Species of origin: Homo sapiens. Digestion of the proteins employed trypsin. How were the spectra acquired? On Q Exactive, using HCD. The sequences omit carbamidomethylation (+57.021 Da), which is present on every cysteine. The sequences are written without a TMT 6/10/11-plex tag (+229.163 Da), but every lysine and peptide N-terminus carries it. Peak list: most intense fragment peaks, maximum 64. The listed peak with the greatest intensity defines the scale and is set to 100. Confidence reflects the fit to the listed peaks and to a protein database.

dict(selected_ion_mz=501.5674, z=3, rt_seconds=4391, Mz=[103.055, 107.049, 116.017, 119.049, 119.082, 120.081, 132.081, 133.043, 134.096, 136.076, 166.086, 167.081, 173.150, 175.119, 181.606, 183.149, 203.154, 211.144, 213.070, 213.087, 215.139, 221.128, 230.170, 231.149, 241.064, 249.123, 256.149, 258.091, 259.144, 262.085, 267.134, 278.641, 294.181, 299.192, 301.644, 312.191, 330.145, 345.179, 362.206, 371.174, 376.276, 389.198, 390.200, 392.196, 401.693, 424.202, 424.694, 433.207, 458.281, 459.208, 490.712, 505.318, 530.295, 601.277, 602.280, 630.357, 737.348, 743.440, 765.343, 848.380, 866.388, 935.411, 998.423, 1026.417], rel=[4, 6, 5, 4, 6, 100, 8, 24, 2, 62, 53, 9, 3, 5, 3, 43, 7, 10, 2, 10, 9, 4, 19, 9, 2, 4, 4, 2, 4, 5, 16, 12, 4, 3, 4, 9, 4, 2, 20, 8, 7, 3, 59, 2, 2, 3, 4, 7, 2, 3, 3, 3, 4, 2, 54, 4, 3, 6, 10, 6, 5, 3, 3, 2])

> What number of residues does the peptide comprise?
Peptide length = 10 residues.

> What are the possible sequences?
CPDYTCPITF
Estimated confidence: high, 99%

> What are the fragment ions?
| m/z | ion |
|---|---|
| 120.081 | immonium F |
| 133.043 | immonium C(cam) |
| 136.076 | immonium Y |
| 166.086 | y1 |
| 183.149 | int PI-CO |
| 211.144 | int PI |
| 213.087 | int PD |
| 215.139 | int IT |
| 230.170 | whole tag |
| 249.123 | y2-H2O |
| 258.091 | int CP |
| 262.085 | int TC |
| 267.134 | y2 |
| 294.181 | int PIT-H2O |
| 312.191 | int PIT |
| 362.206 | a1 |
| 371.174 | int CPI |
| 390.200 | b1 |
| 602.280 | b3 |
| 737.348 | a4 |
| 765.343 | b4 |
| 848.380 | b5-H2O |
| 866.388 | b5 |
| 998.423 | y8-H2O |
| 1026.417 | b6 |

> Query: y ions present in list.
y1 and y2.

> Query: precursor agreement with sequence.
From the calculated m/z, 501.5668, an error of +1.3 ppm follows.

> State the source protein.
Collagen alpha-1(VI) chain (COL6A1, P12109), residues 815 to 824.

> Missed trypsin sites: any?
No missed sites.